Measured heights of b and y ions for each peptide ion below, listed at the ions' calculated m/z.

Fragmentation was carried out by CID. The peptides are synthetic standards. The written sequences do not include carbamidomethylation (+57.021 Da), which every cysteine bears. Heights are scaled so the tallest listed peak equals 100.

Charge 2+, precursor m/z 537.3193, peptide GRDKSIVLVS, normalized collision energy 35
869.520; I=11 (b8)
756.436; I=24 (b7)
657.368; I=9 (b6)
484.798; I=100 (b9++)
457.252; I=4 (b4)
435.264; I=37 (b8++)
417.271; I=2 (y4)
378.722; I=9 (b7++)
329.157; I=2 (b3)
318.202; I=1 (y3)
214.130; I=1 (b2)
205.118; I=3 (y2)

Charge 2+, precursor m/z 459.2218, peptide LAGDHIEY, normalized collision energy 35
804.352; I=24 (y7)
736.362; I=87 (b7)
733.315; I=100 (y6)
676.294; I=2 (y5)
607.320; I=16 (b6)
561.267; I=2 (y4)
494.236; I=4 (b5)
424.208; I=3 (y3)
402.680; I=2 (y7++)
368.685; I=22 (b7++)
367.161; I=1 (y6++)
357.177; I=1 (b4)
311.124; I=3 (y2)
185.128; I=29 (b2)
182.081; I=45 (y1)

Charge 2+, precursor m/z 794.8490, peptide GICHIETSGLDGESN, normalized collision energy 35
1369.605; I=16 (b13)
1258.555; I=1 (y12)
1240.563; I=9 (b12)
1183.541; I=10 (b11)
1121.496; I=3 (y11)
1068.514; I=99 (b10)
1008.412; I=5 (y10)
955.430; I=8 (b9)
898.409; I=21 (b8)
879.369; I=25 (y9)
811.377; I=16 (b7)
778.321; I=25 (y8)
766.338; I=29 (y14++)
728.822; I=100 (b14++)
710.329; I=45 (b6)
691.289; I=25 (y7)
685.306; I=17 (b13++)
634.268; I=8 (y6)
620.785; I=4 (b12++)
592.274; I=2 (b11++)
581.286; I=10 (b5)
534.761; I=2 (b10++)
521.184; I=42 (y5)
468.202; I=3 (b4)
406.157; I=2 (y4)
349.135; I=2 (y3)
331.143; I=2 (b3)

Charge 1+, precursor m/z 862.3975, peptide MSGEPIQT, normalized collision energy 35
743.339; I=100 (b7)
731.357; I=2 (y7)
644.325; I=9 (y6)
615.281; I=44 (b6)
587.304; I=6 (y5)
502.197; I=2 (b5)
458.261; I=90 (y4)
405.144; I=4 (b4)
248.124; I=2 (y2)

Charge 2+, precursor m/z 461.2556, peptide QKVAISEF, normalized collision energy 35
756.425; I=74 (b7)
627.382; I=16 (b6)
540.350; I=100 (b5)
495.245; I=13 (y4)
427.266; I=18 (b4)
397.226; I=2 (y7++)
382.161; I=57 (y3)
378.716; I=24 (b7++)
356.229; I=4 (b3)
314.195; I=2 (b6++)
295.129; I=9 (y2)
166.086; I=51 (y1)

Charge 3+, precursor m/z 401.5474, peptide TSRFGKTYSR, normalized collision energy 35
677.373; I=72 (b6)
551.294; I=20 (y9++)
549.278; I=28 (b5)
526.262; I=91 (y4)
514.762; I=10 (b9++)
507.778; I=43 (y8++)
492.257; I=6 (b4)
471.246; I=4 (b8++)
429.727; I=6 (y7++)
425.214; I=83 (y3)
389.714; I=100 (b7++)
356.193; I=3 (y6++)
345.188; I=8 (b3)
339.190; I=71 (b6++)
327.682; I=3 (y5++)
263.635; I=30 (y4++)
262.151; I=46 (y2)
246.632; I=2 (b4++)
213.111; I=3 (y3++)
189.087; I=6 (b2)
175.119; I=8 (y1)

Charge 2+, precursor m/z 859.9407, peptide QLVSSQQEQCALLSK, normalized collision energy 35
1572.769; I=8 (b14)
1485.737; I=31 (b13)
1477.732; I=31 (y13)
1378.663; I=100 (y12)
1372.653; I=27 (b12)
1291.631; I=46 (y11)
1259.568; I=12 (b11)
1204.599; I=31 (y10)
1188.531; I=8 (b10)
1076.541; I=73 (y9)
1028.501; I=12 (b9)
948.482; I=65 (y8)
900.442; I=12 (b8)
819.439; I=46 (y7)
795.911; I=4 (y14++)
771.400; I=12 (b7)
739.369; I=50 (y13++)
691.381; I=50 (y6)
689.835; I=38 (y12++)
646.319; I=15 (y11++)
643.341; I=8 (b6)
602.803; I=8 (y10++)
531.350; I=19 (y5)
460.313; I=27 (y4)
428.250; I=8 (b4)
347.229; I=42 (y3)
341.218; I=23 (b3)

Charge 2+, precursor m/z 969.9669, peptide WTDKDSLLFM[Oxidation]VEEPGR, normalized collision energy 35
1610.741; I=71 (b13)
1481.698; I=41 (b12)
1408.678; I=53 (y12)
1352.656; I=18 (b11)
1293.651; I=76 (y11)
1253.587; I=18 (b10)
1206.619; I=24 (y10)
1106.552; I=35 (b9)
1093.535; I=100 (y9)
980.451; I=65 (y8)
959.483; I=65 (b8)
876.927; I=24 (y15++)
854.400; I=6 (b14++)
846.399; I=59 (b7)
833.382; I=65 (y7)
826.403; I=53 (y14++)
768.890; I=100 (y13++)
741.353; I=12 (b12++)
733.315; I=12 (b6)
686.347; I=47 (y6)
647.329; I=6 (y11++)
646.283; I=35 (b5)
587.278; I=41 (y5)
531.256; I=12 (b4)
458.236; I=47 (y4)
403.161; I=6 (b3)
329.193; I=65 (y3)

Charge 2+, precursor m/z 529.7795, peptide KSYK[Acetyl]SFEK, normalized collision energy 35
930.457; I=100 (y7)
912.446; I=28 (b7)
843.425; I=24 (y6)
783.404; I=6 (b6)
680.361; I=8 (y5)
636.335; I=2 (b5)
549.303; I=4 (b4)
510.256; I=10 (y4)
423.224; I=2 (y3)
422.216; I=1 (y6++)
379.198; I=1 (b3)
276.155; I=2 (y2)
216.134; I=2 (b2)

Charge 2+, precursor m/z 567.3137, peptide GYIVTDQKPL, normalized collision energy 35
913.535; I=7 (y8)
905.473; I=39 (b8)
800.451; I=29 (y7)
777.378; I=10 (b7)
701.383; I=38 (y6)
649.319; I=5 (b6)
600.335; I=13 (y5)
538.803; I=100 (y9++)
534.292; I=17 (b5)
501.766; I=9 (b9++)
485.308; I=11 (y4)
457.271; I=13 (y8++)
453.240; I=5 (b8++)
433.245; I=19 (b4)
400.729; I=5 (y7++)
357.250; I=7 (y3)
334.176; I=19 (b3)
300.671; I=1 (y5++)
229.155; I=24 (y2)
221.092; I=5 (b2)

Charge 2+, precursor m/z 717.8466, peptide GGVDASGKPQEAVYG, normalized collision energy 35
1196.591; I=53 (b13)
1097.522; I=15 (b12)
1035.510; I=4 (y10)
1026.485; I=5 (b11)
948.479; I=5 (y9)
897.442; I=2 (b10)
891.457; I=2 (y8)
763.362; I=8 (y7)
689.336; I=5 (y14++)
680.331; I=83 (b14++)
672.331; I=26 (b8)
666.309; I=7 (y6)
660.825; I=4 (y13++)
611.291; I=2 (y12++)
598.799; I=100 (b13++)
549.265; I=41 (b12++)
544.236; I=3 (b7)
538.251; I=2 (y5)
513.746; I=3 (b11++)
487.215; I=4 (b6)
400.183; I=6 (b5)
338.171; I=3 (y3)
329.146; I=1 (b4)
239.103; I=12 (y2)

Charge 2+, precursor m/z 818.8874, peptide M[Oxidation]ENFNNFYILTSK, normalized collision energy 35
1490.662; I=4 (b12)
1489.732; I=4 (y12)
1403.630; I=14 (b11)
1360.690; I=56 (y11)
1302.582; I=26 (b10)
1246.647; I=60 (y10)
1189.498; I=31 (b9)
1099.578; I=92 (y9)
1076.414; I=12 (b8)
985.535; I=49 (y8)
913.351; I=16 (b7)
871.492; I=38 (y7)
766.282; I=18 (b6)
724.424; I=69 (y6)
680.848; I=8 (y11++)
652.240; I=20 (b5)
623.827; I=5 (y10++)
561.361; I=62 (y5)
538.197; I=38 (b4)
493.271; I=4 (y8++)
448.277; I=100 (y4)
391.128; I=25 (b3)
335.193; I=50 (y3)
277.085; I=20 (b2)
234.145; I=4 (y2)